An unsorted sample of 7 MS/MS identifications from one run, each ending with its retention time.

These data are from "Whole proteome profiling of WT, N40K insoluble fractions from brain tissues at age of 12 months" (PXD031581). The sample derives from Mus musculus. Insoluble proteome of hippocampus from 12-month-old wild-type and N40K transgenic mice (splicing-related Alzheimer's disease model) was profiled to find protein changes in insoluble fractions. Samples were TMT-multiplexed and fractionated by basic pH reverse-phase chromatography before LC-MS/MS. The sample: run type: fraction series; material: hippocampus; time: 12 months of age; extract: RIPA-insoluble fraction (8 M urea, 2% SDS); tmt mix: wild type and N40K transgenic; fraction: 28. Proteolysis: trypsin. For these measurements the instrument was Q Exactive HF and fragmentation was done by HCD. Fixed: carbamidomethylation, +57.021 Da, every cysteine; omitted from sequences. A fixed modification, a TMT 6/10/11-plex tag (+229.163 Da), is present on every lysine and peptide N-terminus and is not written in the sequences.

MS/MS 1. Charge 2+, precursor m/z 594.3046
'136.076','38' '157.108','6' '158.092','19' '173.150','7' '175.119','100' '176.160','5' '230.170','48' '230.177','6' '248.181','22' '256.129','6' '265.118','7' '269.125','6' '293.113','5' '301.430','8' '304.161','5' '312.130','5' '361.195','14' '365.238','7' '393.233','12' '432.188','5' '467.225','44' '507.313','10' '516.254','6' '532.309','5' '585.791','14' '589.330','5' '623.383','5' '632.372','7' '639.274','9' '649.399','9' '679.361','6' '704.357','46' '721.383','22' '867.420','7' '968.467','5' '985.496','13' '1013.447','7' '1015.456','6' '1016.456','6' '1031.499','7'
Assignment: YRGDYER
Estimated probability: 99%
Alternatives: n/a
Marked peaks:
immonium Y 136.076
y1-H2O 157.108
y1-NH3 158.092
y1 175.119
cleaved tag 230.170
internal YE-CO 265.118
internal YE 293.113
y2 304.161
b4²⁺ 361.195
a1 365.238
b1 393.233
y3 467.225
b2-NH3 532.309
precursor-NH3²⁺ 585.791
b3-NH3 589.330
y5 639.274
b4-NH3 704.357
b4 721.383
b5-NH3 867.420
Elution time: 17.4 minutes

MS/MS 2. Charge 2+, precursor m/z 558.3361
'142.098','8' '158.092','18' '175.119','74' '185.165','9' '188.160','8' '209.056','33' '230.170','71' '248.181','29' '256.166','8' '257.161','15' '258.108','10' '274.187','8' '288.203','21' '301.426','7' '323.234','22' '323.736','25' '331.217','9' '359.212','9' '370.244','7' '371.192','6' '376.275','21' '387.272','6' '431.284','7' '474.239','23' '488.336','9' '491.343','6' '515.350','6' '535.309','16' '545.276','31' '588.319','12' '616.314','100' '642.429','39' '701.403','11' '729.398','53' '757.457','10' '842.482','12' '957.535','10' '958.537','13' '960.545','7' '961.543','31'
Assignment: EDAAILVR
Estimated probability: 99%
Alternatives: n/a
Marked peaks:
y1-NH3 158.092
y1 175.119
cleaved tag 230.170
internal AAI 256.166
y2-NH3 257.161
internal DAA 258.108
y2 274.187
a1 331.217
b1 359.212
y3-NH3 370.244
internal DAAI 371.192
y3 387.272
b2 474.239
b3 545.276
a4 588.319
b4 616.314
y6 642.429
a5 701.403
b5 729.398
y7 757.457
b6 842.482
Elution time: 40.5 minutes

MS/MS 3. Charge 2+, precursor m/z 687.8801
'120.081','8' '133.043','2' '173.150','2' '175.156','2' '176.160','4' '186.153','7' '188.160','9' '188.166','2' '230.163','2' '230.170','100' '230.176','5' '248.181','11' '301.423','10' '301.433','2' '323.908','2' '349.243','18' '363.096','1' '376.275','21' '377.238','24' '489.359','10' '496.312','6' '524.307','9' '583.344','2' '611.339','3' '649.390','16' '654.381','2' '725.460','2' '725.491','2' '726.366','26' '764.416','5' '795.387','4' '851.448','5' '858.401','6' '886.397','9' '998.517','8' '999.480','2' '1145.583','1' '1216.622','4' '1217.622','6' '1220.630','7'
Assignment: FFSDCLK
Estimated probability: 99%
Alternatives: n/a
Marked peaks:
immonium F 120.081
immonium C(cam) 133.043
cleaved tag 230.170
a1 349.243
internal SDC 363.096
y1 376.275
b1 377.238
y2 489.359
a2 496.312
b2 524.307
a3 583.344
b3 611.339
y3 649.390
b4 726.366
y4 764.416
y5 851.448
a5 858.401
b5 886.397
y6 998.517
b6 999.480
Elution time: 72.0 minutes

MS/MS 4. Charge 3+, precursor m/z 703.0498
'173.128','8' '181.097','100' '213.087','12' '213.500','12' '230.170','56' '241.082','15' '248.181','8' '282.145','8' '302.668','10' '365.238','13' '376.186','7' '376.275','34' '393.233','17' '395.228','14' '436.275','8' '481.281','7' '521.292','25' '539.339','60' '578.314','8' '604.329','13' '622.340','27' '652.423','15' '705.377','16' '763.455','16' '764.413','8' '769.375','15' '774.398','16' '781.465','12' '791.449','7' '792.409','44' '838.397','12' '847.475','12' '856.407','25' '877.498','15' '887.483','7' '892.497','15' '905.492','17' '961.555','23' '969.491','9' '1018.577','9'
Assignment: YQTM[+15.9949]SILPM[+15.9949]ELYK
Estimated probability: 99%
Alternatives: n/a
Marked peaks:
cleaved tag 230.170
a1 365.238
y1 376.275
b1 393.233
b2 521.292
y2 539.339
b3-H2O 604.329
b3 622.340
y3 652.423
b4-CH4SO 705.377
y4-H2O 763.455
b4 769.375
y4 781.465
b5-CH4SO 792.409
b5-H2O 838.397
b5 856.407
b6-CH4SO 905.492
y6-CH4SO 961.555
b6 969.491
b7-CH4SO 1018.577
Elution time: 69.7 minutes

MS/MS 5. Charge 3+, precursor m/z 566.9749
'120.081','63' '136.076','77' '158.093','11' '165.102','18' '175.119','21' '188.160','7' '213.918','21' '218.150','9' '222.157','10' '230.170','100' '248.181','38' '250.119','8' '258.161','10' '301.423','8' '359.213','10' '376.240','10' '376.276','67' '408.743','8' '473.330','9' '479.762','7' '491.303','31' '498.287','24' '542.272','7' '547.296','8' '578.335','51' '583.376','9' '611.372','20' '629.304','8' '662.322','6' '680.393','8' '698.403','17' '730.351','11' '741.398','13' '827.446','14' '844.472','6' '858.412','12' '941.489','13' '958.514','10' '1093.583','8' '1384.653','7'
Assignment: ERISENYSDK
Estimated probability: 99%
Alternatives: n/a
Marked peaks:
immonium Y 136.076
cleaved tag 230.170
b2²⁺ 258.161
b1 359.213
y1 376.276
b6²⁺ 479.762
y2 491.303
b2-NH3 498.287
y3 578.335
b3-NH3 611.372
b9²⁺ 662.322
b4-NH3 698.403
y4 741.398
b5-NH3 827.446
b5 844.472
b6-NH3 941.489
b6 958.514
Elution time: 26.1 minutes

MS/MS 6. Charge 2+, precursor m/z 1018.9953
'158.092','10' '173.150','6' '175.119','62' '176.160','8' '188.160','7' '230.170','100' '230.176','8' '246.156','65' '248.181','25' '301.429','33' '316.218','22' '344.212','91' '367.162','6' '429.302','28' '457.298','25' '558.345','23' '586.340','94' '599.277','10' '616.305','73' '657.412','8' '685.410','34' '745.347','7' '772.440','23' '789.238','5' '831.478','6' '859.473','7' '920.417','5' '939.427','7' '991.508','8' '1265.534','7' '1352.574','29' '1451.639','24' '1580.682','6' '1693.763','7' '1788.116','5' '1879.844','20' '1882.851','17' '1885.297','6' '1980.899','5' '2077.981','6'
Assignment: NLEVSSCVSSEGPSEAR
Estimated probability: 99%
Alternatives: n/a
Marked peaks:
y1-NH3 158.092
y1 175.119
cleaved tag 230.170
y2 246.156
a1 316.218
b1 344.212
a2 429.302
b2 457.298
a3 558.345
b3 586.340
y6-NH3 599.277
y6 616.305
a4 657.412
b4 685.410
y7 745.347
b5 772.440
a6 831.478
b6 859.473
y12 1265.534
y13 1352.574
y14 1451.639
y15 1580.682
y16 1693.763
Elution time: 38.6 minutes

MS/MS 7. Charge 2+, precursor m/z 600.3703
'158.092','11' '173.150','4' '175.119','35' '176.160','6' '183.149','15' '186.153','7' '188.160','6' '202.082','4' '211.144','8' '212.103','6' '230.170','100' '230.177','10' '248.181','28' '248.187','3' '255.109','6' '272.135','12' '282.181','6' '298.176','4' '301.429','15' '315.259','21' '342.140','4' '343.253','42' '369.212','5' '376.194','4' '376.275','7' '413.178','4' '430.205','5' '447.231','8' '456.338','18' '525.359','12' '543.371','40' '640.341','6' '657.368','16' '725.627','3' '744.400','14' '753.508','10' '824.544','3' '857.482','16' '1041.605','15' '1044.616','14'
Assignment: LLSPIASNR
Estimated probability: 99%
Alternatives: n/a
Marked peaks:
y1-NH3 158.092
y1 175.119
internal PI-CO 183.149
internal SN 202.082
internal PI 211.144
cleaved tag 230.170
y2-NH3 272.135
internal PIA 282.181
internal LSP 298.176
a1 315.259
b1 343.253
internal SPIA 369.212
y3 376.194
y4-NH3 430.205
y4 447.231
b2 456.338
b3-H2O 525.359
b3 543.371
y6-NH3 640.341
y6 657.368
y7 744.400
b5 753.508
b6 824.544
y8 857.482
Elution time: 49.9 minutes